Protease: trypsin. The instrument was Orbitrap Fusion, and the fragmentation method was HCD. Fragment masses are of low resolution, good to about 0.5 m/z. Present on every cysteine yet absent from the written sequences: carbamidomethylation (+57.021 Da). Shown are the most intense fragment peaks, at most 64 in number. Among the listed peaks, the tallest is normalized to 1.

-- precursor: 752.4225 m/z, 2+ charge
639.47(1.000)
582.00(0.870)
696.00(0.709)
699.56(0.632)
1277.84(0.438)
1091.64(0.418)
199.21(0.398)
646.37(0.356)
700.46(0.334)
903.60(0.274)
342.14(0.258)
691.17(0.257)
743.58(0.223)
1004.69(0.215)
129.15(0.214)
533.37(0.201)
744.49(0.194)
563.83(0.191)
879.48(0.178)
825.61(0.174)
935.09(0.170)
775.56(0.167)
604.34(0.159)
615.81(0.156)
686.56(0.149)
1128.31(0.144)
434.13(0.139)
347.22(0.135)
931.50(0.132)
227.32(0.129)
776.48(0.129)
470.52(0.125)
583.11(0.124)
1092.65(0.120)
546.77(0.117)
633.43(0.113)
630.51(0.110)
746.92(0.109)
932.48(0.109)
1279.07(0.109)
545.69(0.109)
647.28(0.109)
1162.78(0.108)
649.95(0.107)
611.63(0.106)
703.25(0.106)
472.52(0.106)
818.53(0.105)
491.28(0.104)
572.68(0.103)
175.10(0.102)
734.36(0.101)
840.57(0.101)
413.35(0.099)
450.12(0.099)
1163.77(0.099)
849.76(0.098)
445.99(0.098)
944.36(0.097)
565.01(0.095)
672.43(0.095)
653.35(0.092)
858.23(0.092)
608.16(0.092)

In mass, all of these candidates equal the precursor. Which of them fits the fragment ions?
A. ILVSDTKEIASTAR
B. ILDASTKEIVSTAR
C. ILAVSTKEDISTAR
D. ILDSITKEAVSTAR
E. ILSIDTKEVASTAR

B, which is ILDASTKEIVSTAR. Compare the matched b and y ions: 11 for A, 19 for B, 7 for C, 12 for D and 8 for E.

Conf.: 99%
Identified fragments: y1 +R 175.10, y3 +TA 347.22, y4 +S 434.13, y5 +V 533.37, y6 +I 646.37, y7 +E 775.56, y8 +K 903.60, y9 +T 1004.69, y10 +S 1091.64, y11 +A 1162.78, y11++ 582.00, y12 +D 1277.84, y12++ 639.47, y13++ +L 696.00, b2 +IL 227.32, b3 +D 342.14, b4 +A 413.35, b8-H2O 840.57, a2 199.21, p-H2O++ 743.58, y6 M+1 647.28, y10 M+1 1092.65, y11 M+1 1163.77